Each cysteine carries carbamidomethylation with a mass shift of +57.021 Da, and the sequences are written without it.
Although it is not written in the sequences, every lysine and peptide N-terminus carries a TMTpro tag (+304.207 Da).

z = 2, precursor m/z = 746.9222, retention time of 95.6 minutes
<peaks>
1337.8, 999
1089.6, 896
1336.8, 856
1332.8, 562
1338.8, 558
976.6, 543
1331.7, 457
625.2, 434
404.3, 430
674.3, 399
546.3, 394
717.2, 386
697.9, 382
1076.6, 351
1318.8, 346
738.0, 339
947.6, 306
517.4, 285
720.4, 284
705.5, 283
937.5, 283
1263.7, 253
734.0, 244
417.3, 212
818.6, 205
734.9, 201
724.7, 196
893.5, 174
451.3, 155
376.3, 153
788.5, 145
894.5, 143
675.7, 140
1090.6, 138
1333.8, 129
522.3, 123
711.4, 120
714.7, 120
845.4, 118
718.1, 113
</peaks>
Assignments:
- 417.3: y3 +IER
- 546.3: y4 +E
- 788.5: y6 +IE
- 976.6: y8 +GM
- 1089.6: y9 +L
- 404.3: b1 +V
- 517.4: b2 +L
- 705.5: b4 +GM
- 818.6: b5 +I
- 947.6: b6 +E
- 1076.6: b7 +E
- 1318.8: b9 +IE
- 451.3: y7-H2O²⁺
- 376.3: a1
- 738.0: p-H2O²⁺
- 1090.6: y9+i
Candidates, best first:
1. VLGMIEEIER [0.99]
Mods: only the fixed ones | Molecular formula: C59[13C]7H114N14[15N]2O20S | Matched intensity: 40% | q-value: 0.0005 | Neutral mass: 1491.830 Da | Order not fixed by the main ion series: G3-M4, I8-E9

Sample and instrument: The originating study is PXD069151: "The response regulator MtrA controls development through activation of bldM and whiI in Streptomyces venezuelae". The biological material was derived from Streptomyces venezuelae. The study asks how the response regulator MtrA controls development in Streptomyces venezuelae, whose deletion mutant is bald on R2YE but sporulates on MYM agar. Wild-type and mtrA deletion strains were grown on MYM or R2YE (without glucose) agar and compared by TMT-multiplexed proteomics. Mycelium from 5-day agar colonies lysed (SDS, French press, boiling), methanol/chloroform precipitated, trypsin digested, TMT16plex (12 channels) labelled, pooled, high-pH reversed-phase fractionated, analysed on Orbitrap Eclipse with RTS. Recorded for this sample: strain: NRRL B-65442; material: mycelium from agar colonies; time: 5 days; mixed channels: wild type and mtrA deletion, each on MYM agar and R2YE agar; genome: NZ_CP018074.1. Cleavage enzyme: trypsin. The measurements used Orbitrap Eclipse as the mass spectrometer and CID for fragmentation. Expect fragment mass errors of up to 0.5 m/z.